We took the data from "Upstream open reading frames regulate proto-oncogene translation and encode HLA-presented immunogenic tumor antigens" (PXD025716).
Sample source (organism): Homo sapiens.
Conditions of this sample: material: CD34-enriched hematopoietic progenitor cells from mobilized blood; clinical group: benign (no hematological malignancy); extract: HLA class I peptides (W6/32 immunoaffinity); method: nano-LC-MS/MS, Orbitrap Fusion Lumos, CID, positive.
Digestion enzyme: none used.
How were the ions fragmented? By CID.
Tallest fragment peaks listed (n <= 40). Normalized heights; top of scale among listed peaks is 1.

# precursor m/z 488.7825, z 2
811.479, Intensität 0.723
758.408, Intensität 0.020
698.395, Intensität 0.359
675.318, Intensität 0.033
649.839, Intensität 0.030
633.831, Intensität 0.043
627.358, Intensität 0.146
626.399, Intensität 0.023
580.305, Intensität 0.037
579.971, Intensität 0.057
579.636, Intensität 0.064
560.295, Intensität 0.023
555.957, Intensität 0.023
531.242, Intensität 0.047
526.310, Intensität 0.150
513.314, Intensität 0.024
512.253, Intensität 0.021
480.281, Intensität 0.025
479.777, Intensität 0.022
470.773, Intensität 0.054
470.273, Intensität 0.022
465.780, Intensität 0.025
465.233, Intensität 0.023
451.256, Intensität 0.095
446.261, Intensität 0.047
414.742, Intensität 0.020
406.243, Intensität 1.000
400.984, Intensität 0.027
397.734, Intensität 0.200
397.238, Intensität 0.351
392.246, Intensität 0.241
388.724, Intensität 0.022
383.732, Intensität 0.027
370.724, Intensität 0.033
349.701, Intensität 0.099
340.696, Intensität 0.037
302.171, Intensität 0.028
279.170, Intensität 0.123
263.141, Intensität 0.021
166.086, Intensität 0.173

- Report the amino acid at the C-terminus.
  F, phenylalanine.

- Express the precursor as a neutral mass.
  Taking the proton mass 1.00728 off the m/z and then multiplying by 2 gives 975.550 Da.

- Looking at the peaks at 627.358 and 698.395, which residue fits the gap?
  A difference of 71.037 is observed; it matches alanine (A), residue mass 71.037.

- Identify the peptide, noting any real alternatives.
  ARNALTALF
Estimated probability: 99%

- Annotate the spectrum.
  406.243 b(8) 2+, 811.479 b(8), 698.395 b(7), 397.238 b(8)-H2O 2+, 397.734 b(8)-NH3 2+, 166.086 y(1), 526.310 b(5), 627.358 b(6), 279.170 y(2), 349.701 b(7) 2+, 451.256 y(4), 340.696 b(7)-H2O 2+, 480.281 prec-H2O 2+ isotope, 479.777 prec-H2O 2+

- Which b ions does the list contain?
  b5, b6, b7 and b8.

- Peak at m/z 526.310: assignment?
  The ion at m/z 526.310 is b(5), corresponding to the first 5 residues (ARNAL), charge 1+.

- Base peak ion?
  Identity of m/z 406.243: b(8) 2+ - the first 8 residues (ARNALTAL), charge 2+.